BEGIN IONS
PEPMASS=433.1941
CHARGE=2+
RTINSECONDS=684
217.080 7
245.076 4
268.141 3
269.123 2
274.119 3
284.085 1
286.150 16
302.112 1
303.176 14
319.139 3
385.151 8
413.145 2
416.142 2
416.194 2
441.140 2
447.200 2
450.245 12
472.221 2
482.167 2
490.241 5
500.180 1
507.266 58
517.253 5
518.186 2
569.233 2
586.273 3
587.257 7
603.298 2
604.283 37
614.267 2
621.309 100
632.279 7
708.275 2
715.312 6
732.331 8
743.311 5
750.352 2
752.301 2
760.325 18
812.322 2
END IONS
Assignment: DENGFQR
Confidence in the match: very high, 99%
Other candidates: none close
Modifications: none
Error: +1.2 ppm
Matched intensity: 72%
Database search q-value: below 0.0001
Species: Caulobacter vibrioides
Neutral mass: 864.374 Da
Order not shown by the fragments: Q6-R7
Peak identities: 621.31 -> y5; 507.27 -> y4; 604.28 -> y5-17; 286.15 -> y2-17; 303.18 -> y2; 450.25 -> y3; 217.08 -> a2; 490.24 -> y4-17; 245.08 -> b2; 319.14 -> int(NGF); 750.35 -> y6; 416.14 -> b4; 447.20 -> int(NGFQ)

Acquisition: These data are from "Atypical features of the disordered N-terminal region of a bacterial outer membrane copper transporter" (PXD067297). Derived from Caulobacter vibrioides NA1000. Sample conditions: strain: NA1000; medium: PYE. The sample was digested using trypsin. The mass spectrometer was timsTOF Pro.